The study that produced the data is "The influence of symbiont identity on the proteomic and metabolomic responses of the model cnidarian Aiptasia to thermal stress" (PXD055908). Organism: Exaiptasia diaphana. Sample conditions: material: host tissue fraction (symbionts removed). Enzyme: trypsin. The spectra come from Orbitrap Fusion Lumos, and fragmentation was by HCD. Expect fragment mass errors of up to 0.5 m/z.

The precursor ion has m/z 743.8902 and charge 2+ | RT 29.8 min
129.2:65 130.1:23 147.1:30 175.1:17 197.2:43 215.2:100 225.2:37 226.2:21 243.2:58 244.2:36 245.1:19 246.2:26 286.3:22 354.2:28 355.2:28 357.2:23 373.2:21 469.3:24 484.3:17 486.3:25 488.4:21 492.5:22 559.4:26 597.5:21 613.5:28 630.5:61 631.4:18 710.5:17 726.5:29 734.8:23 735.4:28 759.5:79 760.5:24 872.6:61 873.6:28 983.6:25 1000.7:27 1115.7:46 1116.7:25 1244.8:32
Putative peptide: ELEDQLEAANKVK (prob. 99%)
PTMs: none
Theoretical neutral mass: 1485.7675 Da
Share of listed intensity explained: 73%
Backbone bonds with an ion: 10 of 12
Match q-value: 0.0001
Source protein: Uncharacterized protein (A0A913XA20)
Neutral mass: 1485.766 Da
Residues the ladder does not order: E1-L2, N10-K11
What each peak is:
y1 147.1
y2 246.2
y4 488.4
y5 559.4
y6 630.5
y7 759.5
y8 872.6
y9 1000.7
y10 1115.7
y11 1244.8
b2 243.2
y1-H2O 129.2
y6-NH3 613.5
y9-NH3 983.6
b2-H2O 225.2
b3-H2O 354.2
b3-NH3 355.2
b4-H2O 469.3
b5-H2O 597.5
b6-H2O 710.5
a2 215.2
p-H2O^2 734.8
y6 iso1 631.4
y7 iso1 760.5
y8 iso1 873.6
y10 iso1 1116.7